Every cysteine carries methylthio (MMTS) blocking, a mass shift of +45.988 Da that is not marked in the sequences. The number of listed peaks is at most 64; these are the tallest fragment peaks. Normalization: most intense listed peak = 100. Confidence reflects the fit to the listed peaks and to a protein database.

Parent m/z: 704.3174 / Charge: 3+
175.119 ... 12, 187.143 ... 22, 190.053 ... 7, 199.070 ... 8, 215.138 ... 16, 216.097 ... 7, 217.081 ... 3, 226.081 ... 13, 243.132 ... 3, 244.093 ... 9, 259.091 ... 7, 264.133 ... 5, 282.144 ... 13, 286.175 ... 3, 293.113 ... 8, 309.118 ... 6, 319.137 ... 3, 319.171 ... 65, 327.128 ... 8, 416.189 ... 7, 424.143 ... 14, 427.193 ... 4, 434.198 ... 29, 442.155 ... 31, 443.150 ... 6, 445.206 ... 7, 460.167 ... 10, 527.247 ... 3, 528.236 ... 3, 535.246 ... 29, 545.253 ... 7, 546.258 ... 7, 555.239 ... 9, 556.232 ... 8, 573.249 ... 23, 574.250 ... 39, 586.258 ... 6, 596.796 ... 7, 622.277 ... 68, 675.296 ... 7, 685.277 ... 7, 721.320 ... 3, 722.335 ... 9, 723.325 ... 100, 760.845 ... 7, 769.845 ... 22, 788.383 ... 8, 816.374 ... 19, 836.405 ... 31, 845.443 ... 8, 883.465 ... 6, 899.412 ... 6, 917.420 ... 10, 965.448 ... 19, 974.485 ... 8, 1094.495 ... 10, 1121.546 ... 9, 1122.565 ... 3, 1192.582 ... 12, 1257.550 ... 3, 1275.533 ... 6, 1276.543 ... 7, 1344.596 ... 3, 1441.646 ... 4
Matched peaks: 175.119 y1 +R; 319.171 y3 +GS; 434.198 y4 +N(deam); 535.246 y5 +T; 622.277 y6 +S; 723.325 y7 +T; 836.405 y8 +I; 965.448 y9 +E; 1094.495 y10 +E; 1257.550 y11 +Y; 1344.596 y12 +S; 1441.646 y13 +P; 721.320 y13++; 769.845 y14++ +P; 244.093 b2 +EN; 460.167 b4 +TD; 573.249 b5 +L; 1275.533 b11; 416.189 y4-H2O; 760.845 y14-H2O++; 226.081 b2-H2O; 327.128 b3-H2O; 442.155 b4-H2O; 555.239 b5-H2O; 216.097 a2; 545.253 a5; 187.143 int. IT-CO; 199.070 int. TD-H2O; 215.138 int. IT; 217.081 int. TD; 243.132 int. EI; 259.091 int. EE; 264.133 int. PPS-H2O; 282.144 int. PPS; 293.113 int. YE; 445.206 int. PPSY; 574.250 int. PPSYE; 1276.543 b11 13C
Call: ENTDLPPSYEEITSTN(deam)GSR
Confidence: 99%
Competing matches: nothing close
Molecular formula: C87H135N23O38 | Theoretical neutral mass: 2109.9338 Da | Error: -1.6 ppm | Share of listed intensity explained: 78% | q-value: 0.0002

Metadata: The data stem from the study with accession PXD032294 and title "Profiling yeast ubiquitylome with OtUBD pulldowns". The sample was obtained from Saccharomyces cerevisiae. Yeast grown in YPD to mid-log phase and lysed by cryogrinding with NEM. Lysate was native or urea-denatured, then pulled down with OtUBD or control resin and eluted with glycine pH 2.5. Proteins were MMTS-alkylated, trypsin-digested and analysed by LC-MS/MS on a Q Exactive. The sample: material: whole cell lysate, affinity pulldown eluate; medium: YPD; time: mid-exponential phase. Digestion protease: trypsin. The instrument was Q Exactive.